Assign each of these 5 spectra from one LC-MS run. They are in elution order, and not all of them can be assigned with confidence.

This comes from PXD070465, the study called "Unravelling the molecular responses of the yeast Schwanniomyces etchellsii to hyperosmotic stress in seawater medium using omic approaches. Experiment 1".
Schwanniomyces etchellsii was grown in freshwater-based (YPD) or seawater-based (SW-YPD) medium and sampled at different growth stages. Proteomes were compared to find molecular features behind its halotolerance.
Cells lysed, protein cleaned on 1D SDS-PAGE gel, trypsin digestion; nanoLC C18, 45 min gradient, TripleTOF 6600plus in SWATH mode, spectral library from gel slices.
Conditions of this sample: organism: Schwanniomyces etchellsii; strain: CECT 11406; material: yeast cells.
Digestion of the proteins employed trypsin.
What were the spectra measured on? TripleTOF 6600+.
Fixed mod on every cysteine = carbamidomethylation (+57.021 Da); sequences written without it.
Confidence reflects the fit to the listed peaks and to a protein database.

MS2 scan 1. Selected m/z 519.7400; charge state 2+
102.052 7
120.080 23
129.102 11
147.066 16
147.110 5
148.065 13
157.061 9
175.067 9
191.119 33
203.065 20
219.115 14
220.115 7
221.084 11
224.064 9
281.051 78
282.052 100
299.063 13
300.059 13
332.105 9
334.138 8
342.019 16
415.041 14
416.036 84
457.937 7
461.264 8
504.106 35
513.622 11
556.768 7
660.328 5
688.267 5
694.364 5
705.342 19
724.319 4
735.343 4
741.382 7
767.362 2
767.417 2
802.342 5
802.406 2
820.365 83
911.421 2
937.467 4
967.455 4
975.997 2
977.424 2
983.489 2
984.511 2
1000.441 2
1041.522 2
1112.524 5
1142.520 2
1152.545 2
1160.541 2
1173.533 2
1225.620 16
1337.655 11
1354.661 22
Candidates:
1. AFDDESVQK (98%)
Bond coverage: 5 of 8
Marked peaks:
120.080	imm(F)
129.102	y(1)-H2O
147.110	y(1)
191.119	a(2)
219.115	b(2)
332.105	internal-DES
334.138	b(3)
461.264	y(4)
705.342	y(6)
802.342	y(7)-H2O
820.365	y(7)
967.455	y(8)

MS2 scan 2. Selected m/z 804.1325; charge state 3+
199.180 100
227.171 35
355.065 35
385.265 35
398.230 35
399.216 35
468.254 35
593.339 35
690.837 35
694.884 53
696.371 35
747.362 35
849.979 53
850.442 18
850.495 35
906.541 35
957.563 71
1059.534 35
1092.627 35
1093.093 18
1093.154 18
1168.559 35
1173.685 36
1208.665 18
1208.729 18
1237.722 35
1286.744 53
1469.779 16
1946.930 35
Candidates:
1. LLGDVTIAQGGVLPNIHQNLLPK (90%)
Bond coverage: 6 of 22
Marked peaks:
199.180	a(2)
227.171	b(2)
399.216	b(4)
849.979	b(17) 2+
906.541	y(17) 2+
1092.627	y(21) 2+
1173.685	y(10)
1237.722	b(13)
1286.744	y(11)

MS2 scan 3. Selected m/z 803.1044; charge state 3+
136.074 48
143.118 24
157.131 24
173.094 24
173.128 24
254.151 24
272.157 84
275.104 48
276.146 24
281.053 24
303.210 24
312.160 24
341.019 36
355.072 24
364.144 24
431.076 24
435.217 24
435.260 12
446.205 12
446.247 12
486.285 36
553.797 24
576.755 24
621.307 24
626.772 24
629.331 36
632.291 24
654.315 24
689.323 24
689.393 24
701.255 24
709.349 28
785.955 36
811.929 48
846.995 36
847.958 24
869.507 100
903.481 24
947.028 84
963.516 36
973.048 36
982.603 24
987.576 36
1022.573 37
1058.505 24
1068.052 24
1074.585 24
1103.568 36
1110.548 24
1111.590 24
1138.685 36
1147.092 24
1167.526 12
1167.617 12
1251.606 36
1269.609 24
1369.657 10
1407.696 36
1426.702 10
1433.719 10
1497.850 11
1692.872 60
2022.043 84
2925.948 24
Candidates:
1. EAYVYQRPVYVGLPANLVDLK (90%)
Bond coverage: 6 of 20
Marked peaks:
136.074	imm(Y)
173.094	a(2)
364.144	b(3)
435.260	y(8) 2+
869.507	y(8)
973.048	y(17) 2+
982.603	y(9)
1022.573	y(18) 2+
1138.685	y(11)
1251.606	b(10)-H2O
1269.609	b(10)
1407.696	b(12)-H2O
1497.850	y(14)

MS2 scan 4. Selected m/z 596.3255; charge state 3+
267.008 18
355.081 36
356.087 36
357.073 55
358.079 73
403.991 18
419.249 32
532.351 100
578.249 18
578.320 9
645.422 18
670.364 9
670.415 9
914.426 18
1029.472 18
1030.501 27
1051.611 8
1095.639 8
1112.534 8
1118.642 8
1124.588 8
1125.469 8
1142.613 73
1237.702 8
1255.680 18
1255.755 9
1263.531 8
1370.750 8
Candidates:
1. KLADELEDDLLIIMR (90%)
Bond coverage: 4 of 14
Marked peaks:
419.249	y(3)
645.422	y(5)
670.364	b(6)
1029.472	b(9)

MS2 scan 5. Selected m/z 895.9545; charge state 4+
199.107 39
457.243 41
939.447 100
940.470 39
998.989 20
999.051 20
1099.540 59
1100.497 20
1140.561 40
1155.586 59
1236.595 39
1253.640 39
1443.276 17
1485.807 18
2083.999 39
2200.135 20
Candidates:
1. INALESATEAASLLLSVDETIKNEEPEQQPQGR (60%)
Marked peaks:
998.989	y(17) 2+
1140.561	b(12)-H2O
1155.586	y(20) 2+
1253.640	b(13)-H2O
2083.999	y(18)